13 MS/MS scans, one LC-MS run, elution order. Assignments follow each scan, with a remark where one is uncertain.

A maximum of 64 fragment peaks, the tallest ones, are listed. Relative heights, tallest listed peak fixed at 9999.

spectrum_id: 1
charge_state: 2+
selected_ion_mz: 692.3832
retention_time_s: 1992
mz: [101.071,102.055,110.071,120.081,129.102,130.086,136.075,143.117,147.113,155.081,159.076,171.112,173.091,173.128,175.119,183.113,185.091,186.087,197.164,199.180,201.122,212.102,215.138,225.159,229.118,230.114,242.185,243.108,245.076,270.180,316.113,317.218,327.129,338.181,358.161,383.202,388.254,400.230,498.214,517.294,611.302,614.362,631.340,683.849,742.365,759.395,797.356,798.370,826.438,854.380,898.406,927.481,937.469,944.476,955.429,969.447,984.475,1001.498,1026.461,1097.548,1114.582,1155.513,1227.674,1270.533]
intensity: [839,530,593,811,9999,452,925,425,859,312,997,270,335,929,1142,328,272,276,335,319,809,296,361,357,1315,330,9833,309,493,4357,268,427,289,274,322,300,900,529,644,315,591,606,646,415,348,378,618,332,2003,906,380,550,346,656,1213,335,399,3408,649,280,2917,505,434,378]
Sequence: (+57.02)-VLIGGQQNEAGLK [0.85]; else something unlisted [0.15]
Molecular formula: C59H102N18O20
Precursor error: +0.0 ppm
Share of listed intensity explained: 62%
Bonds covered: 10 of 12
Protein: UDP-glucose 6-dehydrogenase (PTTT1_LOCUS43523, A0A8J9SGH1)
Protein's organism: Phaeodactylum tricornutum
Annotation: 101.071: immonium Q, 102.055: immonium E, 129.102: a1, 130.086: y1-NH3, 143.117: internal-IG-CO, 147.113: y1, 171.112: internal-IG, 186.087: internal-GQ, 242.185: a2, 243.108: internal-QN, 270.180: b2, 317.218: y3, 388.254: y4, 517.294: y5, 631.340: y6, 742.365: y7-NH3, 759.395: y7, 944.476: y9, 984.475: y10-NH3, 1001.498: y10, 1097.548: y11-NH3, 1114.582: y11, 1227.674: y12

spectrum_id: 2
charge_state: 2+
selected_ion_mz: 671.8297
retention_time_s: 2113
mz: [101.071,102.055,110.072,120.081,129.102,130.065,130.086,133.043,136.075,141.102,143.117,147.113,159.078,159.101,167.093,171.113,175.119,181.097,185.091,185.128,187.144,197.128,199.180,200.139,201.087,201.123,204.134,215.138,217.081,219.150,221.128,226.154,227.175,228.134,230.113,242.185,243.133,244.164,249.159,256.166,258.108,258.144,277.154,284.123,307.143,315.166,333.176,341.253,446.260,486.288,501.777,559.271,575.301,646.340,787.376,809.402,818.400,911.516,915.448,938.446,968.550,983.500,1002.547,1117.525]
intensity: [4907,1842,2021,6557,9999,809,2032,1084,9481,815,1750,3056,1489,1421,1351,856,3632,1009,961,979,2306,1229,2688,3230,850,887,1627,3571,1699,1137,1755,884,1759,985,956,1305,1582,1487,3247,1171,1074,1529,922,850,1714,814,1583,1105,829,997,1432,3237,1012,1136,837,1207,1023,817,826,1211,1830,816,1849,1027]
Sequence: LYQEYAEIE(+57.02)K [0.75]; else something unlisted [0.25]
Annotation: 101.071: immonium Q, 102.055: immonium E, 129.102: y1-H2O, 130.086: y1-NH3, 136.075: immonium Y, 147.113: y1, 249.159: a2, 277.154: b2, 315.166: y2-H2O, 333.176: y2, 446.260: y3, 575.301: y4, 646.340: y5, 809.402: y6, 938.446: y7

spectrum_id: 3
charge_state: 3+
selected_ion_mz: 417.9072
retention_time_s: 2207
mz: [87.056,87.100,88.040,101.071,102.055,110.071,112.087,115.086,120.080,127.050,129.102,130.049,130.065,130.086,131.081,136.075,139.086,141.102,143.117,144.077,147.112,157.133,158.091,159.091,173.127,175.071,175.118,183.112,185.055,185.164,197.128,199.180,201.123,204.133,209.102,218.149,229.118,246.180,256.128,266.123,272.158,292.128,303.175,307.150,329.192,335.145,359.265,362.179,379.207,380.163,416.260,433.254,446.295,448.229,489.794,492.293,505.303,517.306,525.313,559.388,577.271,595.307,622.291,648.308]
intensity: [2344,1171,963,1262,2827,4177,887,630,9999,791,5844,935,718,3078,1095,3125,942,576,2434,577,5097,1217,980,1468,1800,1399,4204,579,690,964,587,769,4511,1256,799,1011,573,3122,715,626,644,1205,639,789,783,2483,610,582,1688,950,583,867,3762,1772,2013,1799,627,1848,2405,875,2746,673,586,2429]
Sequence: (+57.02)-GGAHLEALSLVK [0.55]; else GGAH(+57.02)LEALSLVK [0.10]; else something unlisted [0.35]
Annotation, taking the likeliest candidate: 87.056: a1, 102.055: immonium E, 110.071: immonium H, 129.102: y1-H2O, 130.086: y1-NH3, 144.077: a2, 147.112: y1, 246.180: y2, 266.123: internal-GAH, 272.158: internal-ALS, 359.265: y3, 379.207: internal-GAHL, 380.163: b4, 446.295: y4, 505.303: y9 2+, 622.291: b6

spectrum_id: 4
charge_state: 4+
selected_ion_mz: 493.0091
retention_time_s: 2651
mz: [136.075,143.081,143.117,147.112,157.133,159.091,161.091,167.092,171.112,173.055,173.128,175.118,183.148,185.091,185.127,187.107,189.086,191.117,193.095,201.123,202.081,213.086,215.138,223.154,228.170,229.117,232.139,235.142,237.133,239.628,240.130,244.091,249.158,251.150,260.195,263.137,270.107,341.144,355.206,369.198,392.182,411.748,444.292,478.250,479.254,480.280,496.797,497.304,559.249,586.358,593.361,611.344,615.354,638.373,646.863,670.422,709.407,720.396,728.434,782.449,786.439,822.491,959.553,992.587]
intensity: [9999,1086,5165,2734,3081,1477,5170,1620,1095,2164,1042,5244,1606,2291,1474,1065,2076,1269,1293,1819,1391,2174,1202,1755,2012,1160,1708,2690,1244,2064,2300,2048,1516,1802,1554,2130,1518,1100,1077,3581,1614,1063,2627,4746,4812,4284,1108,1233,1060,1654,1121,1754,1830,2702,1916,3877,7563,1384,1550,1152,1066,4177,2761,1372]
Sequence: TSPDGAFAYVHIAGHGIVR as its M+1 isotope [0.99]
Molecular formula: C89H134N26O25
Share of listed intensity explained: 40%
Bonds covered: 10 of 18
Protein: Translation initiation factor beta propellor-like domain-containing protein (PHATRDRAFT_48306, B7G6P3)
Protein's organism: Phaeodactylum tricornutum
Annotation: 136.075: immonium Y, 161.091: a2, 175.118: y1, 189.086: b2, 244.091: internal-DGA, 270.107: internal-PDG, 341.144: internal-PDGA, 355.206: y7 2+, 411.748: y8 2+, 444.292: y4, 480.280: y9 2+, 559.249: internal-PDGAFA, 611.344: y11 2+, 638.373: y6, 646.863: y12 2+, 709.407: y7, 720.396: y13 2+, 822.491: y8, 959.553: y9

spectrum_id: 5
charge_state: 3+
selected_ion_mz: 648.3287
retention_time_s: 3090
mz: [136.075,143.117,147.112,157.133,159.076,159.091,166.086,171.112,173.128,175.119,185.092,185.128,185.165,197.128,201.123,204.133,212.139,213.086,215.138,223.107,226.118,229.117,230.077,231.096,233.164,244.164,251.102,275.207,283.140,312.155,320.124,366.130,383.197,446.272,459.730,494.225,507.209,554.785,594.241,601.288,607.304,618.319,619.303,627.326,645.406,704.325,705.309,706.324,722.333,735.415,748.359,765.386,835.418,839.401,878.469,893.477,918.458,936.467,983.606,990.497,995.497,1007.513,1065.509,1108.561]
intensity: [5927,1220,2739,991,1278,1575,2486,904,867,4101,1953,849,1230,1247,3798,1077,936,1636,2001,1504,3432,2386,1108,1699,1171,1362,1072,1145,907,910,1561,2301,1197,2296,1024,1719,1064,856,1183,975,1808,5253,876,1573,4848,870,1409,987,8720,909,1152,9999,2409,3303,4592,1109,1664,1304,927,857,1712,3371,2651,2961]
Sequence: KSYDLDITEIFD(+57.02)GNKK [0.75]; else something unlisted [0.25]
Annotation: 136.075: immonium Y, 147.112: y1, 197.128: internal-IT-H2O, 201.123: internal-DL-CO, 213.086: internal-TE-H2O, 215.138: internal-IT, 223.107: internal-SY-CO, 229.117: internal-DL, 230.077: internal-D(+57.02)G, 231.096: internal-TE, 251.102: internal-SY, 275.207: y2, 320.124: internal-FD(+57.02), 366.130: internal-SYD, 383.197: y6 2+, 446.272: y4, 459.730: b8-H2O 2+, 494.225: b4, 507.209: internal-YDLD, 554.785: y9 2+, 601.288: y5-NH3, 607.304: b5, 618.319: y5, 704.325: b6-H2O, 705.309: b6-NH3, 722.333: b6, 748.359: y6-NH3, 765.386: y6, 835.418: b7, 878.469: y7, 918.458: b8-H2O, 936.467: b8, 1007.513: y8, 1065.509: b9, 1108.561: y9

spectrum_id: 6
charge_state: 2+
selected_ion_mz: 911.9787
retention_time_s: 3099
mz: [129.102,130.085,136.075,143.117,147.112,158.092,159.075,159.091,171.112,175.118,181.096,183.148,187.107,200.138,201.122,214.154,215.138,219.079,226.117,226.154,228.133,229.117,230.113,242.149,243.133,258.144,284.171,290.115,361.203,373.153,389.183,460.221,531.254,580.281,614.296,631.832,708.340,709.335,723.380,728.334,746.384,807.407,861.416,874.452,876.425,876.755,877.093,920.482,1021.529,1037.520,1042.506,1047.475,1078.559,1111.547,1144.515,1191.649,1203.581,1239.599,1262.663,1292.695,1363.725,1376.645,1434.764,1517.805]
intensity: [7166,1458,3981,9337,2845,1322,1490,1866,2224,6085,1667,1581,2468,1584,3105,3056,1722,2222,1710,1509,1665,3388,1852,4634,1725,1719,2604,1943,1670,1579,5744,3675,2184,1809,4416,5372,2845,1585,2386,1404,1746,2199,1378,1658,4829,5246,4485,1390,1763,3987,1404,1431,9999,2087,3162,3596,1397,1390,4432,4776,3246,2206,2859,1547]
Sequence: (+57.02)-IAM(+15.99)AATLGTLVQQNYR [0.90]
Molecular formula: C78H131N23O25S
Precursor error: +1.2 ppm
Share of listed intensity explained: 50%
Bonds covered: 12 of 15
Protein: Protein fucoxanthin chlorophyll a/c protein (Lhcf17, B7GC99)
Protein's organism: Phaeodactylum tricornutum
Annotation: 136.075: immonium Y, 143.117: a1, 158.092: y1-NH3, 159.075: internal-GT, 171.112: b1, 175.118: y1, 200.138: internal-VQ-CO, 214.154: a2, 215.138: internal-TL, 219.079: internal-AM(+15.99), 228.133: internal-VQ, 242.149: b2, 290.115: internal-AM(+15.99)A, 389.183: b3, 460.221: b4, 531.254: b5, 580.281: y4, 614.296: b6-H2O, 708.340: y5, 807.407: y6, 1021.529: y8, 1078.559: y9, 1191.649: y10, 1292.695: y11, 1363.725: y12, 1434.764: y13, 1517.805: y14-CH4SO

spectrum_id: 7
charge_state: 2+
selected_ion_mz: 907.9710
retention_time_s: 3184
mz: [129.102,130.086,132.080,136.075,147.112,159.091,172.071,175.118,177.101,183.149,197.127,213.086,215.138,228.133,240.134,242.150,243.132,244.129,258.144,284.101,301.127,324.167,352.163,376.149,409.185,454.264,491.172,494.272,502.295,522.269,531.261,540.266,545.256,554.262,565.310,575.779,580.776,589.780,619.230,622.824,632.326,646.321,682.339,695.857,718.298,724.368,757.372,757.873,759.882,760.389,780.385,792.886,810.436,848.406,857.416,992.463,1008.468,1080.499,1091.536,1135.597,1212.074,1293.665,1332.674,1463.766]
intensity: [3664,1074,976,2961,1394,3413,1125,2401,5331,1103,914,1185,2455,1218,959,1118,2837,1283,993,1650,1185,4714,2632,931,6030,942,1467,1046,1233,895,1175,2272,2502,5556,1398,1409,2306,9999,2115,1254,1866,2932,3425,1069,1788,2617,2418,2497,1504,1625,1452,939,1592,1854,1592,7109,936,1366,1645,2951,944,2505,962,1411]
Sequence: (+57.02)-FFGISAPLDKPYTSSK [0.35]; else something unlisted [0.65]
Annotation: 129.102: y1-H2O, 130.086: y1-NH3, 136.075: immonium Y, 147.112: y1, 177.101: a1, 240.134: internal-GIS-H2O, 258.144: internal-GIS, 324.167: a2, 352.163: b2, 409.185: b3, 454.264: internal-PLDK, 494.272: a4, 522.269: b4, 682.339: y6, 810.436: y7, 1135.597: y10, 1293.665: y12, 1463.766: y14

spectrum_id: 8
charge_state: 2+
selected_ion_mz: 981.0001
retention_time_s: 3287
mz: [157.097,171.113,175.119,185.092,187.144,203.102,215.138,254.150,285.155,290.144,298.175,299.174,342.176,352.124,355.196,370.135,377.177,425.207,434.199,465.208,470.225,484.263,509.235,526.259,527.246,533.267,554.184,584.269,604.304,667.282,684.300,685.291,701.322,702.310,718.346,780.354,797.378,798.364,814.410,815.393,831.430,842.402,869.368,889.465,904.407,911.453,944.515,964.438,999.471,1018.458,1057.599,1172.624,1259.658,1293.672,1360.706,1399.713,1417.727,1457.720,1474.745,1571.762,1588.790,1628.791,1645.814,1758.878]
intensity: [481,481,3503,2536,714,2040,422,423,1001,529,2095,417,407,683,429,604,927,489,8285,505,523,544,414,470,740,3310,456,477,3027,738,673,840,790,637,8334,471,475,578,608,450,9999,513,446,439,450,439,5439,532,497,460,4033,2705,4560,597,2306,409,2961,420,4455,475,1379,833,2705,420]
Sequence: TTLGNGGTSDLIINAVGSDR [0.99]
Molecular formula: C80H137N25O32
Precursor error: -0.3 ppm
Share of listed intensity explained: 87%
Bonds covered: 18 of 19
Protein: ACT domain-containing protein (PTTT1_LOCUS29619, A0A8J9SPJ5)
Protein's organism: Phaeodactylum tricornutum
Annotation: 157.097: internal-VG, 171.113: internal-LG, 175.119: y1, 185.092: b2-H2O, 187.144: internal-TL-CO, 203.102: b2, 215.138: internal-TL, 285.155: internal-LGN, 290.144: y2, 298.175: b3-H2O, 342.176: internal-LGNG, 355.196: b4-H2O, 377.177: y3, 434.199: y4, 470.225: b5-NH3, 526.259: b6-H2O, 527.246: b6-NH3, 533.267: y5, 584.269: b7-NH3, 604.304: y6, 701.322: y7-NH3, 718.346: y7, 814.410: y8-NH3, 831.430: y8, 904.407: b10, 944.515: y9, 999.471: b11-H2O, 1057.599: y10, 1172.624: y11, 1259.658: y12, 1360.706: y13, 1399.713: y14-H2O, 1417.727: y14, 1457.720: y15-NH3, 1474.745: y15, 1571.762: y16-NH3, 1588.790: y16, 1628.791: y17-NH3, 1645.814: y17

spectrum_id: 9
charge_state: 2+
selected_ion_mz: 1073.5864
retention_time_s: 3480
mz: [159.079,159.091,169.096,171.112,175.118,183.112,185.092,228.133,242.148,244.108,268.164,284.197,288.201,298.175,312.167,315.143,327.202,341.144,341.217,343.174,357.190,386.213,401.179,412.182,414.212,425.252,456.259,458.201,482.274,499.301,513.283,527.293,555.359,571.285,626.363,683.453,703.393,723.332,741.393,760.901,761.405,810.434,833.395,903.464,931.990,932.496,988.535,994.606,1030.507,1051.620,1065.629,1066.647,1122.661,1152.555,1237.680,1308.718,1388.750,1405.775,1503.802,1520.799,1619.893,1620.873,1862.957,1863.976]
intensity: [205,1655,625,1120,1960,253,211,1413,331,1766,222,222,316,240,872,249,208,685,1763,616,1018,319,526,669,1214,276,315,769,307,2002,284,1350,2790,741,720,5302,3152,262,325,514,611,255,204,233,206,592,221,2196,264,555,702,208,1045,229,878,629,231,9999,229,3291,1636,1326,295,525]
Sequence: AVIGWVDPAD(+57.02)APVDKPGLLR [0.60]; else AVIGWVDPADAPVD(+57.02)KPGLLR [0.15]; else something unlisted [0.25]
Annotation, taking the likeliest candidate: 159.091: immonium W, 169.096: internal-PA, 171.112: b2, 175.118: y1, 244.108: internal-GW, 268.164: internal-APV, 284.197: b3, 288.201: y2, 341.144: internal-PAD(+57.02), 341.217: b4, 343.174: internal-GWV, 357.190: internal-IGW, 401.179: internal-WVD, 412.182: internal-PAD(+57.02)A, 456.259: internal-VIGW, 458.201: internal-GWVD, 499.301: a5, 527.293: b5, 555.359: y5, 626.363: b6, 683.453: y6, 703.393: y13 2+, 741.393: b7, 760.901: y14 2+, 761.405: y14 2+ M+1, 810.434: y15 2+, 903.464: y16 2+, 931.990: y17 2+, 988.535: y18 2+, 994.606: y9, 1065.629: y10, 1152.555: b11, 1237.680: y11, 1308.718: y12, 1388.750: y13-NH3, 1405.775: y13, 1503.802: y14-NH3, 1520.799: y14, 1619.893: y15, 1862.957: y17, 1863.976: y17 M+1

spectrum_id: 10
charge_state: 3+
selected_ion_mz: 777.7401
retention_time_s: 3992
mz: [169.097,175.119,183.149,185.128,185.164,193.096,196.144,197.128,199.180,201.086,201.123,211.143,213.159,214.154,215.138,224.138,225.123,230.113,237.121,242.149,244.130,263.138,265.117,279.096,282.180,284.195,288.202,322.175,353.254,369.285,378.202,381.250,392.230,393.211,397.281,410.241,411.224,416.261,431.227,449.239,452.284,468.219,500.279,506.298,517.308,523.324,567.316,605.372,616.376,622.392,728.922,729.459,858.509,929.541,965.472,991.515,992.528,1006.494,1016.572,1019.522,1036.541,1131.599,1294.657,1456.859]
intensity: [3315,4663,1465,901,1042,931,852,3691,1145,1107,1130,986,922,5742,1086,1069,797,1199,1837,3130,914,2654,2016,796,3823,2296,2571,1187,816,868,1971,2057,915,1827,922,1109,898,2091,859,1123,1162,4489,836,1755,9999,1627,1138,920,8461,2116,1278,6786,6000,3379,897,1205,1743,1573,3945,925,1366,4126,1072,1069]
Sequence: QLPAIVADNGGYDSAELVTQLR as its M+1 isotope [0.99]
Molecular formula: C101H164N28O35
Share of listed intensity explained: 74%
Bonds covered: 15 of 21
Protein: T-complex protein 1 subunit beta (PTTT1_LOCUS20718, A0A8J9S8C5)
Protein's organism: Phaeodactylum tricornutum
Annotation: 169.097: internal-PA, 175.119: y1, 183.149: internal-LP-CO, 185.128: internal-AI, 185.164: internal-IV-CO, 201.086: internal-AE, 201.123: internal-VT, 211.143: internal-LP, 213.159: internal-IV, 214.154: a2, 224.138: b2-H2O, 225.123: b2-NH3, 230.113: internal-TQ, 242.149: b2, 279.096: internal-YD, 282.180: internal-LPA, 284.195: internal-AIV, 288.202: y2, 322.175: b3-NH3, 381.250: internal-PAIV, 392.230: b4-H2O, 393.211: b4-NH3, 410.241: b4, 416.261: y3, 452.284: internal-PAIVA, 500.279: y4-NH3, 506.298: b5-NH3, 517.308: y4, 523.324: b5, 567.316: internal-PAIVAD, 616.376: y5, 622.392: b6, 729.459: y6, 858.509: y7, 929.541: y8, 1016.572: y9, 1019.522: b11-NH3, 1036.541: b11, 1131.599: y10, 1294.657: y11

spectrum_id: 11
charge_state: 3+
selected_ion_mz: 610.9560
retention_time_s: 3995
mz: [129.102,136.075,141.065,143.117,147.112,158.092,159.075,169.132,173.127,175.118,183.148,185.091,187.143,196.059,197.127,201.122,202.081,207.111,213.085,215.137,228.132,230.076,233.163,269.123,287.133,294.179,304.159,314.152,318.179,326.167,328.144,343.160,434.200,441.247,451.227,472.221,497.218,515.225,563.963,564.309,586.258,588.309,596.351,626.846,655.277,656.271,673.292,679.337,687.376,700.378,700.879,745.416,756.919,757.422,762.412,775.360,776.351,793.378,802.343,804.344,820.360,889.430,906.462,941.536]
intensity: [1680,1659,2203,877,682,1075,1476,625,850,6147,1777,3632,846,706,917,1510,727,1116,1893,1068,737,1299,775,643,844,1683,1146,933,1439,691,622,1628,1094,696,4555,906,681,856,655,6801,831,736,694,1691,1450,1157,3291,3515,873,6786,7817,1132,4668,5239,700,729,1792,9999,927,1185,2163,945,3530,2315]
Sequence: (+57.02)-GMSIMNSFINDIFER [0.40]; else GMSIM(+57.02)NSFINDIFER [0.15]; else GM(+57.02)SIMNSFINDIFER [0.10]; else something unlisted [0.35]
Annotation, taking the likeliest candidate: 158.092: y1-NH3, 175.118: y1, 287.133: y2-NH3, 304.159: y2, 343.160: internal-IND, 434.200: y3-NH3, 451.227: y3, 564.309: y4, 679.337: y5, 775.360: y6-H2O, 776.351: y6-NH3, 793.378: y6, 889.430: y7-NH3, 906.462: y7

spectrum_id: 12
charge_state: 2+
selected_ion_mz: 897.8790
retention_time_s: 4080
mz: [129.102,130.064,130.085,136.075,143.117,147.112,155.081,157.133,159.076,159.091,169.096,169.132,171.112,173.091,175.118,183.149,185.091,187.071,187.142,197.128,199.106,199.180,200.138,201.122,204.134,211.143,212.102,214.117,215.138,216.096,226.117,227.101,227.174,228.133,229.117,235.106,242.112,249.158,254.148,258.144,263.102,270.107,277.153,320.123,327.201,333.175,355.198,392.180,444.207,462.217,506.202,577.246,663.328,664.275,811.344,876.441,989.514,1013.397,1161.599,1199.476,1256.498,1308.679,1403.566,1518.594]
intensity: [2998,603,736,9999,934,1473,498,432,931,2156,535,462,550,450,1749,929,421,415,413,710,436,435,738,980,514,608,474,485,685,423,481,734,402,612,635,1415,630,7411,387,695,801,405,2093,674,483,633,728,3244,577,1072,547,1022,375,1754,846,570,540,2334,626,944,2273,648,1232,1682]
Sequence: YIDFGWDSFSDEE(+57.02)K [0.50]; else YIDFGWDSFSDE(+57.02)EK [0.25]; else something unlisted [0.25]
Annotation, taking the likeliest candidate: 129.102: y1-H2O, 130.085: y1-NH3, 136.075: immonium Y, 147.112: y1, 159.091: immonium W, 201.122: internal-ID-CO, 229.117: internal-ID, 235.106: internal-SF, 249.158: a2, 263.102: internal-DF, 277.153: b2, 320.123: internal-DFG, 333.175: y2, 392.180: b3, 444.207: y3-H2O, 462.217: y3, 506.202: internal-DFGW, 577.246: y4, 664.275: y5, 811.344: y6, 1013.397: y8, 1199.476: y9, 1256.498: y10, 1403.566: y11, 1518.594: y12

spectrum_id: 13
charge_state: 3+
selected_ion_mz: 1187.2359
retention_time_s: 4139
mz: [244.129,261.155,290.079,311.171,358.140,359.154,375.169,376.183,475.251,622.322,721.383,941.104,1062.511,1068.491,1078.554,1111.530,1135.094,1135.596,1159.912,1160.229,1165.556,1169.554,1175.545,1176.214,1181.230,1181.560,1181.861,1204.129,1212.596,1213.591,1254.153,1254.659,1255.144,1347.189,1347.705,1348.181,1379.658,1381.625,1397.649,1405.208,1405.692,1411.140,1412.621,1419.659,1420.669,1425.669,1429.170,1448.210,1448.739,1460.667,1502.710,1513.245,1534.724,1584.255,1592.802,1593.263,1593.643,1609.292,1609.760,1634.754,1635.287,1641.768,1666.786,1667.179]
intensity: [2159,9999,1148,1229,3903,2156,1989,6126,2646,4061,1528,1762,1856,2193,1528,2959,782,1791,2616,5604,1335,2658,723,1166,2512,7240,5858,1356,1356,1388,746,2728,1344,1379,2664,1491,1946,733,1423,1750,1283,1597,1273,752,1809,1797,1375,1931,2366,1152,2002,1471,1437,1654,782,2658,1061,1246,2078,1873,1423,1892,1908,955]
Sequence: QVM(+15.99)C(+57.02)ESDSVTHLYTLVVRPDN(+0.98)TFEVFVDNK [0.60]; else QVM(+15.99)C(+57.02)ESDSVTHLYTLVVRPDNTFEVFVDNK as its M+1 isotope [0.20]; else something unlisted [0.20]
Protein: Calreticulin (PHATRDRAFT_41172, B7GDH4)
Protein's organism: Phaeodactylum tricornutum
Annotation, taking the likeliest candidate: 244.129: y2-NH3, 261.155: y2, 290.079: internal-C(+57.02)E, 311.171: b3-CH4SO, 358.140: b3-NH3, 359.154: y3-NH3, 375.169: b3, 376.183: y3, 475.251: y4, 622.322: y5, 721.383: y6, 1062.511: y27 3+, 1111.530: y28 3+, 1135.596: y19 2+, 1165.556: b20-NH3 2+, 1181.230: prec-H2O 3+, 1181.560: prec-NH3 3+, 1204.129: y20 2+, 1213.591: y10, 1254.659: y21 2+, 1347.705: y23 2+, 1405.208: y24 2+, 1411.140: b24-H2O 2+, 1425.669: y12, 1448.739: y25 2+, 1460.667: b25-H2O 2+, 1513.245: y26 2+, 1534.724: b26-NH3 2+, 1584.255: b27-NH3 2+, 1593.263: y27 2+, 1641.768: b28-NH3 2+, 1666.786: y28 2+

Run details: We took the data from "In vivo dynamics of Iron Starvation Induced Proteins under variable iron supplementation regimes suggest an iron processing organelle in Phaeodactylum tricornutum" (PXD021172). Species sampled: Phaeodactylum tricornutum. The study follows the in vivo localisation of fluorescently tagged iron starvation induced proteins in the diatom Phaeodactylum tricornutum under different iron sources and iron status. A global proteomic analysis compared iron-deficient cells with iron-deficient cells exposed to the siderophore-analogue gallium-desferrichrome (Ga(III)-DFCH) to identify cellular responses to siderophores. Conditions of this sample: material: cells. Peptides were generated by digestion with trypsin. The data come from Q Exactive Plus.